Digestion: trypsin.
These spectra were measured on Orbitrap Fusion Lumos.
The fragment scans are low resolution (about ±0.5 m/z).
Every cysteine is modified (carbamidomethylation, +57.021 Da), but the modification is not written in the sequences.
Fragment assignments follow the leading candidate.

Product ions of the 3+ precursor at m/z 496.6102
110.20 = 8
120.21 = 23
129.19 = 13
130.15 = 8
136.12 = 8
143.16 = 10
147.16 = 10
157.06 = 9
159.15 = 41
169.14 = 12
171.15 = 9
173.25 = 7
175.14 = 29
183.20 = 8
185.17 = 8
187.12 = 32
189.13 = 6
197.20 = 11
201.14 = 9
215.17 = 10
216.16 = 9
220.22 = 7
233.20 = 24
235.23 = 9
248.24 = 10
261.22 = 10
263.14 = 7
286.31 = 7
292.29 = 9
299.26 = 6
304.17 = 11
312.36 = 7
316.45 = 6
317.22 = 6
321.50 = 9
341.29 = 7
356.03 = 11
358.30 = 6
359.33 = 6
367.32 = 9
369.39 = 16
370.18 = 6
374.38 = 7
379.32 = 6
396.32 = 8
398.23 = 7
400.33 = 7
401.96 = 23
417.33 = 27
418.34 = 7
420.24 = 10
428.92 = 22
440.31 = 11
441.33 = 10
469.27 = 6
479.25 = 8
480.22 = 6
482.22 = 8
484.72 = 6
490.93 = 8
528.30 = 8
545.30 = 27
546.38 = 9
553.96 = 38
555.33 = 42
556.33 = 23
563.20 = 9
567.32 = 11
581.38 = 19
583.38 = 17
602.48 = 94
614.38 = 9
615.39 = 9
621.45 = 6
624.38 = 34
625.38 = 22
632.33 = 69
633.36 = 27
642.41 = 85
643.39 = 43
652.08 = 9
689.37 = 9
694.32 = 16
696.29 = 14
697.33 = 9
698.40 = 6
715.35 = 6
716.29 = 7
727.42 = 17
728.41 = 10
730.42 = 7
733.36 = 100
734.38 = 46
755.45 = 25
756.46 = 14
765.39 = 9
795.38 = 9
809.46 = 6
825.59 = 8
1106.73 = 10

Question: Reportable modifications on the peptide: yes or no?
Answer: No, nothing to report.

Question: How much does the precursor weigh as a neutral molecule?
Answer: Neutral mass: 1486.809 Da; formula: (m/z − 1.00728) × 3.

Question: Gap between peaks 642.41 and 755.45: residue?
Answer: The match is leucine or isoleucine (L/I): gap 113.04, residue mass 113.08.

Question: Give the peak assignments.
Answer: 129.19 [y1-H2O+], 143.16 [b2++], 147.16 [y1+], 187.12 [y2-NH3+], 367.32 [y7++], 398.23 [b3+], 490.93 [precursor-H2O+++], 553.96 [b10-H2O++], 563.20 [b10++], 602.48 [y11++], 624.38 [b5-H2O+], 642.41 [b5+], 643.39 [b5+ M+1], 715.35 [y7-H2O+], 716.29 [y7-NH3+], 733.36 [y7+], 734.38 [y7+ M+1], 755.45 [b6+], 756.46 [b6+ M+1]

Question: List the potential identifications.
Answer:
1. KRIMLIGPSQCGK (very high)

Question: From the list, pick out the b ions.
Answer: b2, b3, b5, b6 and b10.